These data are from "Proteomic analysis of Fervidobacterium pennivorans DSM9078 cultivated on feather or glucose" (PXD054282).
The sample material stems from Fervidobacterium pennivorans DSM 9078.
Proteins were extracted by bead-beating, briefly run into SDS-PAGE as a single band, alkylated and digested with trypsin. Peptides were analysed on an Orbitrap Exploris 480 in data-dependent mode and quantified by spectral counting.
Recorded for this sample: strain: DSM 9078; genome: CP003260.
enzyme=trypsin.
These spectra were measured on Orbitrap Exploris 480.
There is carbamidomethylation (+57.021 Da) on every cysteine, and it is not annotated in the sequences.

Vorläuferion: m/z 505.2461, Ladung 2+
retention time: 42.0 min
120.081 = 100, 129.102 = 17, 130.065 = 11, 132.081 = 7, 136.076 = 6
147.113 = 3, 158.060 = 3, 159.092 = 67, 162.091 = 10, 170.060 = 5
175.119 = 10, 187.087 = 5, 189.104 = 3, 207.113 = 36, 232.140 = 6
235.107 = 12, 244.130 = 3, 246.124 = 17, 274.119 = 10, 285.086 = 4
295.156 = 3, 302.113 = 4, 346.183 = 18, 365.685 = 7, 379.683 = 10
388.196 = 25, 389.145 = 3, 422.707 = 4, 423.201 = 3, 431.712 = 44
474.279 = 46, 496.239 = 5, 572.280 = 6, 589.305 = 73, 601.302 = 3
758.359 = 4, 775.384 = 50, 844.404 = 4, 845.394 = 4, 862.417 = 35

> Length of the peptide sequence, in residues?
It has 8 residues.

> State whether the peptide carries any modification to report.
Negative.

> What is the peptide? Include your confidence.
{"FSWDKNGR": "very strong"}

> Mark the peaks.
* 120.081 = F immonium
* 159.092 = W immonium
* 175.119 = y1
* 207.113 = a2
* 232.140 = y2
* 235.107 = b2
* 244.130 = int(DK)
* 246.124 = int(SW-28)
* 274.119 = int(SW)
* 295.156 = y5^2
* 302.113 = int(WD)
* 346.183 = y3
* 379.683 = y6-17^2
* 388.196 = y6^2
* 389.145 = int(SWD)
* 422.707 = y7-18^2
* 423.201 = y7-17^2
* 431.712 = y7^2
* 474.279 = y4
* 496.239 = prec-18^2
* 572.280 = y5-17
* 589.305 = y5
* 758.359 = y6-17
* 775.384 = y6
* 844.404 = y7-18
* 845.394 = y7-17
* 862.417 = y7

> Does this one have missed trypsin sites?
Missed sites: 1, after K5.

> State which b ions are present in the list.
b2.

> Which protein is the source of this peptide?
ABC-type dipeptide transport system, periplasmic component (Ferpe_1837, H9UEE5), residues 386 to 393.

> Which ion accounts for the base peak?
That peak, m/z 120.081, is F immonium: the immonium ion of phenylalanine.